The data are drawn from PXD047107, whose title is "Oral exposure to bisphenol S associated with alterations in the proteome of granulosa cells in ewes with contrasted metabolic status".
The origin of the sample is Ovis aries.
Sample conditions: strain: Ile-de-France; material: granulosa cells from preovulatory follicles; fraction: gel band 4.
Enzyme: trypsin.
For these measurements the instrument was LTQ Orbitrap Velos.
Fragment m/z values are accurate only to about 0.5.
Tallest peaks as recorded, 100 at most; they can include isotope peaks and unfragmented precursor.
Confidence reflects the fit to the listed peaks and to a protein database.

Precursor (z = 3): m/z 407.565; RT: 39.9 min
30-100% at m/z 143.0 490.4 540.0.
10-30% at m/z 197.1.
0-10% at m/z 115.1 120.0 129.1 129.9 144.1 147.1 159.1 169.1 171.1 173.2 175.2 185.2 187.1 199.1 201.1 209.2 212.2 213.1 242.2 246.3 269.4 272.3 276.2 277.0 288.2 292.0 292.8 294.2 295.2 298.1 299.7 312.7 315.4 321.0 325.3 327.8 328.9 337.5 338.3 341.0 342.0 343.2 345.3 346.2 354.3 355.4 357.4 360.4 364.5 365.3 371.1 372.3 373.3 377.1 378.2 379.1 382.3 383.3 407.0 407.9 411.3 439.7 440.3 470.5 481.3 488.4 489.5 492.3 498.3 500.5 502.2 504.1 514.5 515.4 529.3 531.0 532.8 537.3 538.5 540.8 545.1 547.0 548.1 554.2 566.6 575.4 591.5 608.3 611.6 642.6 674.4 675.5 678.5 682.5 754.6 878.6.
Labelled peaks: 488.4 y4, 674.4 y5 +W, 439.7 y7^2 +GF, 490.4 y8^2 +T, 540.0 y9^2 +V, 575.4 y10^2 +A, 143.0 b2 +AA, 242.2 b3 +V, 343.2 b4 +T, 481.3 y8-H2O^2, 120.0 imm(F), 159.1 imm(W), 489.5 y4 13C, 675.5 y5 13C
Ranked matches:
  AAVTGFWGK[Carbamidomethyl]VK (moderate)
Observed mass: 1219.673 Da